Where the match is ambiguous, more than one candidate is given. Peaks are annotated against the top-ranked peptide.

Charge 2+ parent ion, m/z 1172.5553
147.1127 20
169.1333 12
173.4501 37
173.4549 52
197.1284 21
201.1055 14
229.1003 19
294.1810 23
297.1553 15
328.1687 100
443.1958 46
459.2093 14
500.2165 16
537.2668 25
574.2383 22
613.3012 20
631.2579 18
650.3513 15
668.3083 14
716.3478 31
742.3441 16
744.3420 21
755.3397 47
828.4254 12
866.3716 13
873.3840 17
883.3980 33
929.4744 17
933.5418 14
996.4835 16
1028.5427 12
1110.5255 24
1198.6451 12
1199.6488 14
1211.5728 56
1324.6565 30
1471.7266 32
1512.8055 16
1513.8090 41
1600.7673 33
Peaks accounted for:
mz,ion
147.11,y1+ +K
294.18,y2+ +F
537.27,y4+ +NE
668.31,y5+ +M
755.34,y6+ +S
883.40,y7+ +Q
996.48,y8+ +I
1110.53,y9+ +N
1211.57,y10+ +T
1324.66,y11+ +L
1471.73,y12+ +F
1600.77,y13+ +E
229.10,b2+ +MP
328.17,b3+ +V
459.21,b4+ +M
574.24,b5+ +D
631.26,b6+ +G
744.34,b7+ +I
873.38,b8+ +E
866.37,y7-NH3+
201.11,a2+
716.35,a7+
169.13,internal PV-CO
197.13,internal PV
443.20,internal PVMD
500.22,internal PVMDG
613.30,internal PVMDGI
Peptide: MPVMDGIEFLTNIQSMNEFK
Certainty: 0.99
Elemental formula: C103H162N24O32S3
Calculated mass: 2343.0949 Da
Mass error: +0.5 ppm
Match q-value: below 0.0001
From protein: Chemotaxis regulator CheY (SMUL_0765, A0AA86AKQ1)
Measured neutral mass: 2343.096 Da
Order not fixed by the main ion series: M1-P2, N17-E18

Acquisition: Species in the dataset: Sulfurospirillum multivorans and Sulfurospirillum cavolei NBRC 109482. Experimental condition: material: cells; extract: crude extract, short SDS gel cleanup. Cleaved with trypsin. These are HCD spectra acquired on Orbitrap Fusion.